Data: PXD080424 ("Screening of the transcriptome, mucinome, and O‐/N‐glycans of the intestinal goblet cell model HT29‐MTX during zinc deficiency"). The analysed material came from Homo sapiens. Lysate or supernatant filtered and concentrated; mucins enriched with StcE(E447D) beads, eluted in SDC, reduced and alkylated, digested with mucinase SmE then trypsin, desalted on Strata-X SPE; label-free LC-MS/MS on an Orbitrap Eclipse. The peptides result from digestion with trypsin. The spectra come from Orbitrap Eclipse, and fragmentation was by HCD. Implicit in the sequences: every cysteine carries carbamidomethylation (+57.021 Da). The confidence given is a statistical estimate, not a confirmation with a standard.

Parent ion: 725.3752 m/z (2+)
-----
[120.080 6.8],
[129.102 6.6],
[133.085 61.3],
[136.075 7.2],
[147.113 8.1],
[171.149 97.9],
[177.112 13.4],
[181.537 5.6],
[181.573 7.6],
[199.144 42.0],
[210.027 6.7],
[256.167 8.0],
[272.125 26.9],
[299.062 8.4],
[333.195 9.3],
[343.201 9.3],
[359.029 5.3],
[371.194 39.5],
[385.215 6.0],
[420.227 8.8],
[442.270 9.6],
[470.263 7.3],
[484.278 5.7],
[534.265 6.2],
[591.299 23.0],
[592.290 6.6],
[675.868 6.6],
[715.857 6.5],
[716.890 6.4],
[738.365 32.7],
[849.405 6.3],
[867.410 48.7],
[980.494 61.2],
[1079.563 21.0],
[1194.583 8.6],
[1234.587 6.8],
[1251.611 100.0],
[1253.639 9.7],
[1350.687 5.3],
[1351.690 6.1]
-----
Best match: VVGDVLEFGNSWK
P(correct): 99%
Elemental formula: C67H100N16O20
Theoretical neutral mass: 1448.7300 Da
Precursor error: +4.0 ppm
Cleavages seen: 12 of 12
Organism: Homo sapiens
Specificity: one end was not made by the enzyme
Order not fixed by the main ion series: none
Labelled peaks: Imm-F (120.080), y1-H2O (129.102), y1 (147.113), a2 (171.149), b2 (199.144), b3 (256.167), VGD internal (272.125), y2 (333.195), a4 (343.201), b4 (371.194), y3 (420.227), a5 (442.270), b5 (470.263), y4 (534.265), y5 (591.299), y6 (738.365), y7-H2O (849.405), y7 (867.410), y8 (980.494), y9 (1079.563), y10 (1194.583), y11-NH3 (1234.587), y11 (1251.611), y12 (1350.687), y12 iso1 (1351.690)